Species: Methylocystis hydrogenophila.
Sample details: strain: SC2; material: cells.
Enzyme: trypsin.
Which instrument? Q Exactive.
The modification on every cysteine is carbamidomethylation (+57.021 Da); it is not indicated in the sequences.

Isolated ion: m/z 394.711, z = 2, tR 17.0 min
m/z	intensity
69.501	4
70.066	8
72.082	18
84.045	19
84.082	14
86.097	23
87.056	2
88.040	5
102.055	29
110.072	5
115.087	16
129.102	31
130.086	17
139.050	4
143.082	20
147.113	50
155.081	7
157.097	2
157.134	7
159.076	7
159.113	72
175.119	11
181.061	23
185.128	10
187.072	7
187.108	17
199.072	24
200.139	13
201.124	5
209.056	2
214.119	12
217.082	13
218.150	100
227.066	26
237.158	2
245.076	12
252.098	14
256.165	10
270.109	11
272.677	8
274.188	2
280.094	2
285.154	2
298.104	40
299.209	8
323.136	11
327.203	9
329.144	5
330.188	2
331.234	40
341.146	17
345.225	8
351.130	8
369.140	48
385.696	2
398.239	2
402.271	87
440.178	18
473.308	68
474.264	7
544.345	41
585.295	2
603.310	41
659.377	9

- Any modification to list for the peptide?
  Modifications to report: none.

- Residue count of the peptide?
  Residue count: 8.

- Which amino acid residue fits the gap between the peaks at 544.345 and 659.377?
  Between the peaks lies a gap of 115.032, matching aspartate (D), for which the residue mass is 115.027.

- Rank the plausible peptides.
  EDAAAIAK (very strong, 99%)

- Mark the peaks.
  147.11 y1, 218.15 y2, 331.23 y3, 402.27 y4, 473.31 y5, 237.16 y5^2, 544.35 y6, 272.68 y6^2, 659.38 y7, 330.19 y7^2, 245.08 b2, 129.10 y1-H2O, 130.09 y1-NH3, 200.14 y2-H2O, 201.12 y2-NH3, 227.07 b2-H2O, 298.10 b3-H2O, 369.14 b4-H2O, 440.18 b5-H2O, 102.06 a1, 217.08 a2, 115.09 int. AA-CO, 143.08 int. AA, 157.13 int. AI-CO, 159.08 int. DA-CO, 185.13 int. AI, 187.07 int. DA, 214.12 int. AAA, 256.17 int. AAI, 327.20 int. AAAI, 329.14 int. DAAA, 84.05 imm(E-H2O), 84.08 imm(K-NH3), 86.10 imm(L/I), 88.04 imm(D)

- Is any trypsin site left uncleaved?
  There are none.

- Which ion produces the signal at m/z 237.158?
  Peak at m/z 237.158, assigned y5^2: the last 5 residues (AAIAK), charge 2+.

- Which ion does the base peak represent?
  The annotation at m/z 218.150 is y2, which stands for the last 2 residues (AK), charge 1+.